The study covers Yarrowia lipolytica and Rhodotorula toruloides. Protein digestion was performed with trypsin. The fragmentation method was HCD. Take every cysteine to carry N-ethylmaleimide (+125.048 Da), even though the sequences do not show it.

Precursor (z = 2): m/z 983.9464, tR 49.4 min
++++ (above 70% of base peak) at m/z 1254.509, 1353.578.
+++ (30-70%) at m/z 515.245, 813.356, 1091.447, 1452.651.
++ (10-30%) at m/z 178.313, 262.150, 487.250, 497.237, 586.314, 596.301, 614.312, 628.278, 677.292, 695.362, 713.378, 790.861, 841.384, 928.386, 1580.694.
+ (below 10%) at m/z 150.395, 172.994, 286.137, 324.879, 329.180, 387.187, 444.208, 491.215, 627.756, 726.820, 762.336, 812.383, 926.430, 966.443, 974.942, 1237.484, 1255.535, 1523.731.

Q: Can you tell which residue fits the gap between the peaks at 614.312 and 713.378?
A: Taking the difference yields 99.066, in agreement with valine (V), residue mass 99.068.

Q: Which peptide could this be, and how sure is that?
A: DGLTGAVVYYDGQHNDSR
Probability: 0.99

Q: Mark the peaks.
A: 262.150 [y2]; 286.137 [b3]; 329.180 [GLTG internal]; 387.187 [b4]; 444.208 [b5]; 487.250 [a6]; 491.215 [y4]; 497.237 [b6-H2O]; 515.245 [b6]; 586.314 [a7]; 596.301 [b7-H2O]; 614.312 [b7]; 627.756 [y10++]; 628.278 [y5]; 677.292 [y11++]; 695.362 [b8-H2O]; 713.378 [b8]; 726.820 [y12++]; 762.336 [y13++]; 790.861 [y14++]; 813.356 [y7]; 841.384 [y15++]; 926.430 [y17++]; 928.386 [y8]; 974.942 [p-H2O++]; 1091.447 [y9]; 1237.484 [y10-NH3]; 1254.509 [y10]; 1353.578 [y11]; 1452.651 [y12]; 1580.694 [y14]